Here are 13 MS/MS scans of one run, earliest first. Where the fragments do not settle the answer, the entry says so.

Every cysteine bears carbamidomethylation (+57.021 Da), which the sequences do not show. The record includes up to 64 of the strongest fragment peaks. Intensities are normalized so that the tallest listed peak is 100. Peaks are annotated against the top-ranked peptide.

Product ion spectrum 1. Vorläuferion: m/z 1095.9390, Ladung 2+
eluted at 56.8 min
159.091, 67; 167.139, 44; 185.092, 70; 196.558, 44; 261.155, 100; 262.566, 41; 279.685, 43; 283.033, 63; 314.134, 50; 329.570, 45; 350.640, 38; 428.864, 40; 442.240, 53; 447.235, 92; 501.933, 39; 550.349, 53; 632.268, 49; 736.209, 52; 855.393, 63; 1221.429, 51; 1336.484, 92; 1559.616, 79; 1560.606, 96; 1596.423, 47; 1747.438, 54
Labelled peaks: 159.091 imm(W), 185.092 b2-H2O, 261.155 y2, 314.134 b3-H2O, 447.235 y3, 632.268 b5, 855.393 y7, 1336.484 b11, 1559.616 y13, 1560.606 y13 M+1
Interpretation: TTEYHDETEDDSSSFWNK
Confidence in the match: uncertain
Also possible: none

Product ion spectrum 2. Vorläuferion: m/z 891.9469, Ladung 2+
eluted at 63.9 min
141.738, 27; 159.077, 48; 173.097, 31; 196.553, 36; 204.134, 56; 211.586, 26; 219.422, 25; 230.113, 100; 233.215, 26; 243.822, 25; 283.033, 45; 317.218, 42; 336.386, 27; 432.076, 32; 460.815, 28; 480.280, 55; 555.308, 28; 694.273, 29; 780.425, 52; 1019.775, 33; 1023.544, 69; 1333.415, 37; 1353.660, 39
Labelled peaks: 159.077 b2, 204.134 y2, 230.113 b3, 317.218 y3, 480.280 y4, 780.425 y8, 1023.544 y11, 1353.660 y14
Interpretation: SAALSSQDGSVGGSVYLGK
Confidence in the match: probable
Also possible: none

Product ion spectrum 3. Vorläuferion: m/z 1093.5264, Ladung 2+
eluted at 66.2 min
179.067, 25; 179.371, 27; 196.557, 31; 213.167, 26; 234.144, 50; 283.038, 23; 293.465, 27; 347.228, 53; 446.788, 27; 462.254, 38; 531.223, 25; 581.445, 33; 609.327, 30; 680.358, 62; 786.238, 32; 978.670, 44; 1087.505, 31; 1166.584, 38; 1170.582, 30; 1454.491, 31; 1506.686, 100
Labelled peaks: 234.144 y2, 347.228 y3, 462.254 y4, 609.327 y5, 680.358 y6, 1087.505 b10, 1170.582 y10, 1506.686 b13
Interpretation: KDTVDNSQQAYQQAFDISK
Confidence in the match: probable
Also possible: none

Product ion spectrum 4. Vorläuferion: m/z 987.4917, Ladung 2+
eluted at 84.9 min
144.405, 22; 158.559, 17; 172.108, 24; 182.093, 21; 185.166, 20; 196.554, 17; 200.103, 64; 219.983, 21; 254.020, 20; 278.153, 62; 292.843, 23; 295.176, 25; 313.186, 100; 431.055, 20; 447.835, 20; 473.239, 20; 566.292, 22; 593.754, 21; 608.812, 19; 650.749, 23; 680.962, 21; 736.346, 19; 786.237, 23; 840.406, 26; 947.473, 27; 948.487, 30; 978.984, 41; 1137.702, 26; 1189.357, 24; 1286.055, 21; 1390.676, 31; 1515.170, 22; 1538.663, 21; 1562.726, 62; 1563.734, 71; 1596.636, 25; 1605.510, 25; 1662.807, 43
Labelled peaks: 172.108 a2, 182.093 b2-H2O, 200.103 b2, 278.153 y2, 295.176 b3-H2O, 313.186 b3, 566.292 b6-H2O, 840.406 b16-NH3^2+, 947.473 y8, 978.984 p-NH3^2+, 1390.676 y12, 1562.726 y14, 1563.734 y14 M+1
Interpretation: QALVGDINTDRPGMLDMK
Confidence in the match: probable
Also possible: none

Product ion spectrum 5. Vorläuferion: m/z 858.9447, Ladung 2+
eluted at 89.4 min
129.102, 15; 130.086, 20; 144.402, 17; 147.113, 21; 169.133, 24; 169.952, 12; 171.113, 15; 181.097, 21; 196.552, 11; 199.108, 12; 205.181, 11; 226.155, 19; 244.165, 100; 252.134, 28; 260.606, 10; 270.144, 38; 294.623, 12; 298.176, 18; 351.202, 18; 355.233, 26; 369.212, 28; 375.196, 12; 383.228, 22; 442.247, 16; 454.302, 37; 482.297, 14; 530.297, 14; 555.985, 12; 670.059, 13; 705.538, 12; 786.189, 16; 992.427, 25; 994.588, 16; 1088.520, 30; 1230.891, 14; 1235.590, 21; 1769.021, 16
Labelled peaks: 129.102 y1-H2O, 130.086 y1-NH3, 147.113 y1, 169.133 a2, 226.155 y2-H2O, 244.165 y2, 252.134 internal PTA-H2O, 270.144 internal PTA, 298.176 b3, 351.202 b4-H2O, 369.212 b4, 383.228 internal PTAL, 454.302 a5, 482.297 b5, 530.297 internal PTALF, 1088.520 y11, 1235.590 y12
Interpretation: VPTALFSGGQDTLADPK
Confidence in the match: probable
Also possible: none

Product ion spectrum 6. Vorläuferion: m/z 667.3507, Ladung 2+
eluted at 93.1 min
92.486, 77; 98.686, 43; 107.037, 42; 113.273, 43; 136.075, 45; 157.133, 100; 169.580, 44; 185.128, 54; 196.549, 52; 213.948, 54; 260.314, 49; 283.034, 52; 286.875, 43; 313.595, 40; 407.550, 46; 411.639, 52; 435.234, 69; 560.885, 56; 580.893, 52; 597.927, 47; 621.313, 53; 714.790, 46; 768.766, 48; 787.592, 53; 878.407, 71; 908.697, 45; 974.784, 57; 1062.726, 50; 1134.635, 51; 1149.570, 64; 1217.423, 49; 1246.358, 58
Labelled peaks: 136.075 imm(Y), 157.133 a2, 185.128 b2, 435.234 y3, 621.313 y4, 878.407 y6, 1149.570 y9
Interpretation: ALTGIEQWPYR
Confidence in the match: probable
Also possible: none

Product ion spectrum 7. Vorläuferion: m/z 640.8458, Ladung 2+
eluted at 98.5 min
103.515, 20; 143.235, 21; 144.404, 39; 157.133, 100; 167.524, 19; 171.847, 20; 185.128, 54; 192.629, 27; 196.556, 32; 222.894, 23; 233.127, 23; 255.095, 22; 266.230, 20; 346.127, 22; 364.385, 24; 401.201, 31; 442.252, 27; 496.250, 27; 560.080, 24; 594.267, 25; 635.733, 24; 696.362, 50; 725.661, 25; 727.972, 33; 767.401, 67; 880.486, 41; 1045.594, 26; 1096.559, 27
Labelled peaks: 157.133 a2, 185.128 b2, 401.201 b4, 496.250 y4, 696.362 y6, 767.401 y7, 880.486 y8, 1096.559 y10
Interpretation: AITDLASLYGTR
Confidence in the match: probable
Also possible: none

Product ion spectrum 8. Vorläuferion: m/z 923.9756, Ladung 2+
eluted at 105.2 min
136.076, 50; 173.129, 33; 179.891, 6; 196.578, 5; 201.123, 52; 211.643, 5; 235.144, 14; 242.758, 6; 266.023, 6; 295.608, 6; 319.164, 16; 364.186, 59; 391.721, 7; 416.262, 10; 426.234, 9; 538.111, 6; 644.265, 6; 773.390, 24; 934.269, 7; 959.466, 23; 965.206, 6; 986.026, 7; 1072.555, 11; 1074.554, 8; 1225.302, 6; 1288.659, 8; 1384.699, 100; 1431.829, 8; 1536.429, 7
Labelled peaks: 136.076 imm(Y), 173.129 a2, 201.123 b2, 364.186 b3, 416.262 y3, 426.234 internal PSGAL, 773.390 y7, 959.466 y8, 1072.555 y9, 1074.554 b10, 1384.699 y13
Interpretation: TVYVPSGALWGGQDIQR
Confidence in the match: probable
Also possible: none

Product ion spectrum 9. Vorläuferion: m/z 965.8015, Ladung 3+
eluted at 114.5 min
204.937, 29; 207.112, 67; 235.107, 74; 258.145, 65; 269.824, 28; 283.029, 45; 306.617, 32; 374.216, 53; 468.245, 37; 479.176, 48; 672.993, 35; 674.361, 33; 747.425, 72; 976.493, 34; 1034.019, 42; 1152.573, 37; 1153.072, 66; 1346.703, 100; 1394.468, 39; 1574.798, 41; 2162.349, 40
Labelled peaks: 207.112 a2, 235.107 b2, 374.216 y6^2+, 479.176 b4, 747.425 y6, 976.493 y16^2+, 1152.573 y19^2+, 1153.072 y19^2+ M+1
Interpretation: SFEDITHNIETQEYQVVDVRPYGR
Confidence in the match: uncertain
Also possible: none

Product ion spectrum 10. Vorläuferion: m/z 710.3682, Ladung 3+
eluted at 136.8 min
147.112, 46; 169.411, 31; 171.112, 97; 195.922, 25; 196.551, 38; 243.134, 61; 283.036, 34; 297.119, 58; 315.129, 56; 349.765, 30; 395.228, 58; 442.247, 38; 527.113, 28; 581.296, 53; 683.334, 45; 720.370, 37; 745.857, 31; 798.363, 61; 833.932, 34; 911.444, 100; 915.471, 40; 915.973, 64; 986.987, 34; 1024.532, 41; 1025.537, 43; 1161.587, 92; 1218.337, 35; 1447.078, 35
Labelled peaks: 147.112 y1, 171.112 b2, 243.134 internal LE, 297.119 internal EGQ-H2O, 315.129 internal EGQ, 395.228 y3, 581.296 y10^2+, 683.334 y6, 798.363 y7, 911.444 y8, 915.471 y16^2+, 915.973 y16^2+ M+1, 1024.532 y9, 1025.537 y9 M+1, 1161.587 y10
Interpretation: GLEGQEIIQHLIDNSSTFK
Confidence in the match: secure
Also possible: none

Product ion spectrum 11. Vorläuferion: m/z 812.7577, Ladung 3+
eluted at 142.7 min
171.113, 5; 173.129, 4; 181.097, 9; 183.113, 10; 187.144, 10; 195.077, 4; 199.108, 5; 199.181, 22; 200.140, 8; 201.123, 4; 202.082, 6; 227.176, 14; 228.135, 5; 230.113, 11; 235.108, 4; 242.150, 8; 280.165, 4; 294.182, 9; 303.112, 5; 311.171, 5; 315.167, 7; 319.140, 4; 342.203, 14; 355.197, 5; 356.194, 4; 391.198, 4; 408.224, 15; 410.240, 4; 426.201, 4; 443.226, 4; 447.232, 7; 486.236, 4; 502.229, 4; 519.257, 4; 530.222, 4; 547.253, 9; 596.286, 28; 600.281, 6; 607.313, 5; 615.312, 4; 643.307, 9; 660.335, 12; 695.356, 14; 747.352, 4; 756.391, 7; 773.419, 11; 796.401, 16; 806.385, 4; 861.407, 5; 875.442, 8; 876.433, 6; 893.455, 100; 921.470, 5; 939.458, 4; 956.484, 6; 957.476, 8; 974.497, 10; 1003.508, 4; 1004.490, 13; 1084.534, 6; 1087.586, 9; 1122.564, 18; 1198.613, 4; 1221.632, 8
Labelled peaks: 171.113 internal PT-CO, 173.129 internal LS-CO, 181.097 internal PT-H2O, 183.113 internal LS-H2O, 199.108 internal PT, 199.181 a2, 200.140 internal NL-CO, 201.123 internal LS, 202.082 internal SN, 227.176 b2, 228.135 internal NL, 230.113 internal TQ, 242.150 internal LQ, 294.182 y2, 303.112 internal GMN, 315.167 internal NLS, 319.140 internal FGN, 342.203 b3, 355.197 internal PTVG, 356.194 internal NLQ, 391.198 y3-NH3, 408.224 y3, 443.226 internal SNLQ, 447.232 y8^2+, 486.236 internal PTVGM, 596.286 y5, 600.281 internal PTVGMN, 643.307 b6-NH3, 660.335 b6, 695.356 y6, 756.391 b7-NH3, 773.419 b7, 796.401 y7, 875.442 y8-H2O, 876.433 y8-NH3, 893.455 y8, 956.484 b9-H2O, 957.476 b9-NH3, 974.497 b9, 1003.508 y9-H2O, 1004.490 y9-NH3, 1087.586 b10, 1122.564 y10, 1198.613 b11-NH3, 1221.632 y11
Interpretation: LLDFGNLSNLQVTQPTVGMNFK
Confidence in the match: secure
Also possible: none

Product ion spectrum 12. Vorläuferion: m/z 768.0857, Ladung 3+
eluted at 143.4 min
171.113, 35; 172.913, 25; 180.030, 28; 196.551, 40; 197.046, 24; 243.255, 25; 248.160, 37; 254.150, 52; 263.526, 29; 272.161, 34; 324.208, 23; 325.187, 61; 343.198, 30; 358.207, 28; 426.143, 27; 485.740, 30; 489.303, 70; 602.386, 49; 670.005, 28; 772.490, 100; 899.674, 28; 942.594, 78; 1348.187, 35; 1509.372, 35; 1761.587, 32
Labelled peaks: 171.113 b2, 248.160 y2, 254.150 b3-H2O, 272.161 b3, 325.187 b4-H2O, 343.198 b4, 358.207 y3-H2O, 489.303 y4, 602.386 y5, 772.490 y7, 942.594 y9
Interpretation: GLTAVSNNAGVDNFGLGLLLQTK
Confidence in the match: probable
Also possible: none

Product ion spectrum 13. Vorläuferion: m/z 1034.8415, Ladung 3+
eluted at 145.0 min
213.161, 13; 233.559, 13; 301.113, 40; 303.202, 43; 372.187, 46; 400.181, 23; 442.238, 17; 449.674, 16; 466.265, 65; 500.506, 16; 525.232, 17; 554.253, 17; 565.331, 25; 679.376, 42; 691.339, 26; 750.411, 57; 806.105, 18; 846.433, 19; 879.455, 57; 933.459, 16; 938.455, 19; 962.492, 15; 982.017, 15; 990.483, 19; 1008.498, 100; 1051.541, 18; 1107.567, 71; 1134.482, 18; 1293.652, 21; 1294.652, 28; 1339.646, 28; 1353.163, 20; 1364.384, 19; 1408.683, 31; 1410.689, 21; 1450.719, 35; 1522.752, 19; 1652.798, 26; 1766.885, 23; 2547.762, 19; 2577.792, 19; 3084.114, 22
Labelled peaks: 301.113 b3, 303.202 y3, 372.187 a4, 400.181 b4, 466.265 y4, 554.253 b6-H2O, 565.331 y5, 679.376 y6, 750.411 y7, 879.455 y8, 990.483 y9-H2O, 1008.498 y9, 1107.567 y10, 1293.652 y11, 1294.652 y11 M+1, 1408.683 y12, 1450.719 b14, 1652.798 y14
Interpretation: GENVATTEVADHLLMLDWVEEANVYGVK
Confidence in the match: probable
Also possible: none

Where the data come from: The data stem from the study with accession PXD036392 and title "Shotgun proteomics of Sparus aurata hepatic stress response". The sample was sourced from Sparus aurata. The sample: material: liver; trial: hypoxia; time: 48 h. The peptides result from digestion with trypsin. The instrument was Q Exactive.